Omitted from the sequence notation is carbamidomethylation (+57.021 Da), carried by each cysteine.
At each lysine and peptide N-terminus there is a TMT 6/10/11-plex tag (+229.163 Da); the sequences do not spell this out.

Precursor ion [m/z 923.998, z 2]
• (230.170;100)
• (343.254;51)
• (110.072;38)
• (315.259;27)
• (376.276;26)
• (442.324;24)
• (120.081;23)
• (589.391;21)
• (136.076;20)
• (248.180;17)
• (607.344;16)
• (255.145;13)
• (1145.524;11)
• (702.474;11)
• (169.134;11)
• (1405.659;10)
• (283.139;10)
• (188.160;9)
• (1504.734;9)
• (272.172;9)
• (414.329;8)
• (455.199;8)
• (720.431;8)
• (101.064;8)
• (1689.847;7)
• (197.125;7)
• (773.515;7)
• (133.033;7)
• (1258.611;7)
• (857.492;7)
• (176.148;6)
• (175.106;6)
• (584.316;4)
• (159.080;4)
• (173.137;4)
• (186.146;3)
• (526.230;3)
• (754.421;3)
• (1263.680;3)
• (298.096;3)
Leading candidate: LVFLACCVAPTNPR
Confidence in the match: 99%
Explained intensity: 60%; From protein: DNA replication licensing factor MCM6 (MCM6, Q14566); Taxon: Homo sapiens
Peak assignments:
• (230.170;100) cleaved tag
• (343.254;51) b1
• (110.072;38) n/a
• (315.259;27) a1
• (376.276;26) n/a
• (442.324;24) b2
• (120.081;23) F immonium
• (589.391;21) b3
• (136.076;20) n/a
• (248.180;17) n/a
• (607.344;16) n/a
• (255.145;13) y2-NH3
• (1145.524;11) y10
• (702.474;11) b4
• (169.134;11) n/a
• (1405.659;10) y12
• (283.139;10) n/a
• (188.160;9) n/a
• (1504.734;9) y13
• (272.172;9) y2
• (414.329;8) a2
• (455.199;8) n/a
• (720.431;8) n/a
• (101.064;8) n/a
• (1689.847;7) n/a
• (197.125;7) n/a
• (773.515;7) b5
• (133.033;7) n/a
• (1258.611;7) y11
• (857.492;7) n/a
• (176.148;6) n/a
• (175.106;6) n/a
• (584.316;4) y5
• (159.080;4) n/a
• (173.137;4) n/a
• (186.146;3) n/a
• (526.230;3) n/a
• (754.421;3) y7
• (1263.680;3) b9
• (298.096;3) n/a

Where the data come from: Taxon: Homo sapiens. Sample conditions: material: secretome (cell culture supernatant). Digest: trypsin. Instrument: Q Exactive.